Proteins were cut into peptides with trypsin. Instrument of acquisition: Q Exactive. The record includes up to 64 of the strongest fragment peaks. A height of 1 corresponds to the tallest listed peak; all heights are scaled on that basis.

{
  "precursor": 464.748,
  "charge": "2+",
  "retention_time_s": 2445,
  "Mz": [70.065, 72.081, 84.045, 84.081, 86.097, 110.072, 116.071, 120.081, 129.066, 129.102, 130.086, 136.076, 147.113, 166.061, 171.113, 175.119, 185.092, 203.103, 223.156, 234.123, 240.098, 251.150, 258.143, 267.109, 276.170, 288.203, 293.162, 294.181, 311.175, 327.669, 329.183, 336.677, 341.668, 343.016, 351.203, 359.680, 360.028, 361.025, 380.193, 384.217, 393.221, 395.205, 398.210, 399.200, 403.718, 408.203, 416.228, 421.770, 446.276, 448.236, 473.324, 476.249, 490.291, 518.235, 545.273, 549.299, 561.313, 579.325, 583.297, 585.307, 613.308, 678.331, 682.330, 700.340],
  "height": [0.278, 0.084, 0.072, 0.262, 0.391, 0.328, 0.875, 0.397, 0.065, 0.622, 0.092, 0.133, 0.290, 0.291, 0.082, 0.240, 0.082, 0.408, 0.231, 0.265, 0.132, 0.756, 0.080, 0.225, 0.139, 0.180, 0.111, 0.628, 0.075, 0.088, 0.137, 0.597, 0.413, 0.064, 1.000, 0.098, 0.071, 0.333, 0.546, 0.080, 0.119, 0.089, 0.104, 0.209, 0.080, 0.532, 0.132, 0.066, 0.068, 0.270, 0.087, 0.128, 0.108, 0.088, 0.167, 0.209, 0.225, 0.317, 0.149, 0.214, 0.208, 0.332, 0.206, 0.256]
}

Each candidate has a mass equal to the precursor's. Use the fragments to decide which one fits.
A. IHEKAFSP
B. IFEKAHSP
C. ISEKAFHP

The answer is A.

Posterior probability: 98%
Interpreted peaks:
mz,ion
116.07,y1
203.10,y2
549.30,y5
408.20,y7++
251.15,b2
380.19,b3
579.33,b5
185.09,y2-H2O
399.20,y7-H2O++
561.31,b5-H2O
398.21,b7-H2O++
223.16,a2
329.18,int EKA
395.21,int HEK
476.25,int EKAF
70.07,imm(P)
84.05,imm(E-H2O)
84.08,imm(K-NH3)
86.10,imm(L/I)
110.07,imm(H)
120.08,imm(F)